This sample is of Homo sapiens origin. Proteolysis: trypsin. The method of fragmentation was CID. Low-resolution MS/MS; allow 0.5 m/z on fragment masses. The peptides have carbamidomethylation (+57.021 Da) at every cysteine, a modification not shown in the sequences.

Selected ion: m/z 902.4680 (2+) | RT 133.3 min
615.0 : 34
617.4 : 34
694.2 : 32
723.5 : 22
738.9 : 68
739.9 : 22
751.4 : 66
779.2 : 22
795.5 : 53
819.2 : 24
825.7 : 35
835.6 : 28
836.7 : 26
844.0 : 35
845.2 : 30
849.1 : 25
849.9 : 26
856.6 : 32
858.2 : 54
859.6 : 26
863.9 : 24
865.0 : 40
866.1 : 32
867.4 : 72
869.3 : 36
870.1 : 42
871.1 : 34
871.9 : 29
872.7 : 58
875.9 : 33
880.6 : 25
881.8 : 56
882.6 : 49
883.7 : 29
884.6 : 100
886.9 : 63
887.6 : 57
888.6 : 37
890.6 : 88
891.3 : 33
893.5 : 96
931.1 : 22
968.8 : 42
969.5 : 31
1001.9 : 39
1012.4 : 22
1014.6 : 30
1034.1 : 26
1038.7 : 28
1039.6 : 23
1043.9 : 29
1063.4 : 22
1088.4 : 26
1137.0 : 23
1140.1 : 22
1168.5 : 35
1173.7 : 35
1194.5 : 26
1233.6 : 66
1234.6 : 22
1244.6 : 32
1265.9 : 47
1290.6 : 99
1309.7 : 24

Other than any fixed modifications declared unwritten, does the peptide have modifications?
No reportable modification.

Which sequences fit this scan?
- LTLWGPEGNILDYANK [very high]

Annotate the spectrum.
617.4: y11++; 723.5: y6+; 738.9: y13++; 795.5: y14++; 893.5: parent-H2O++; 1194.5: b11+; 1233.6: y11+; 1234.6: y11+ iso1; 1290.6: y12+; 1309.7: b12+

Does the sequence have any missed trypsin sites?
It has none.